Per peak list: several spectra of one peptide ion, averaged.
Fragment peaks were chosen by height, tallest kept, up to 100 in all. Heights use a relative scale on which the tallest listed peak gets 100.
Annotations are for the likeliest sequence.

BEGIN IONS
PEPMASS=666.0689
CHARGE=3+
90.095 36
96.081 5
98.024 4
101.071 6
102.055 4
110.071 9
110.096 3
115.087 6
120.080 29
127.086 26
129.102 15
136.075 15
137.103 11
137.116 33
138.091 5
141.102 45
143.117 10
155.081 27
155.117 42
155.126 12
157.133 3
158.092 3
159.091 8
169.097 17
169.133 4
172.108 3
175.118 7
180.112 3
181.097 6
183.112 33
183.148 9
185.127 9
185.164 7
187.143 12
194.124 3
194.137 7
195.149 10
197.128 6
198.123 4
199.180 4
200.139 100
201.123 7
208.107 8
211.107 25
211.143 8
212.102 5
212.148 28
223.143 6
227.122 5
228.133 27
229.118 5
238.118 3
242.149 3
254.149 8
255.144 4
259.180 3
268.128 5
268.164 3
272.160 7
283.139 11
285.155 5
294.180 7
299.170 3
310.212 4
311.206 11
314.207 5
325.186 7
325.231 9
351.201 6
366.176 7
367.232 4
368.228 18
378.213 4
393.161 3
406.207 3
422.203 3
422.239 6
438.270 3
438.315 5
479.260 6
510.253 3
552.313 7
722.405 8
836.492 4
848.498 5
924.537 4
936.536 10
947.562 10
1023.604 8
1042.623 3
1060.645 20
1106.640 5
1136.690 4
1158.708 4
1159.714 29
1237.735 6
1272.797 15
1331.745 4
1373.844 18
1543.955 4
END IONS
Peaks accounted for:
  155.126 y1
  212.148 y2
  325.231 y3
  438.315 y4
  848.498 y7
  947.562 y8
  1060.645 y9
  1159.714 y10
  1272.797 y11
  1373.844 y12
  1543.955 y14
  228.133 b2
  285.155 b3
  836.492 b16++
  137.116 y1-H2O
  194.137 y2-H2O
  211.107 b2-NH3
  268.128 b3-NH3
  200.139 a2
  242.149 internal-AGL
  254.149 internal-GLT-H2O
  268.164 internal-IGP
  272.160 internal-GLT
  283.139 internal-GPAG
  314.207 internal-TIV
  510.253 internal-VR[+10.0083]ED
  102.055 imm(E)
Leading candidate: NIGPAGLTIVIVR[+10.0083]EDLLGK[+8.0142] (confidence 99%)
Molecular formula: C77[13C]12H156N18[15N]6O26 | Theoretical neutral mass: 1995.1847 Da | From protein: Phosphoserine aminotransferase (serC, P23721) | Position in protein: 199-217 | Order taken from the database: N1-I2, P4-A5, G6-L7, R13-D15

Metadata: Sample: Escherichia coli. Acquired with HCD fragmentation.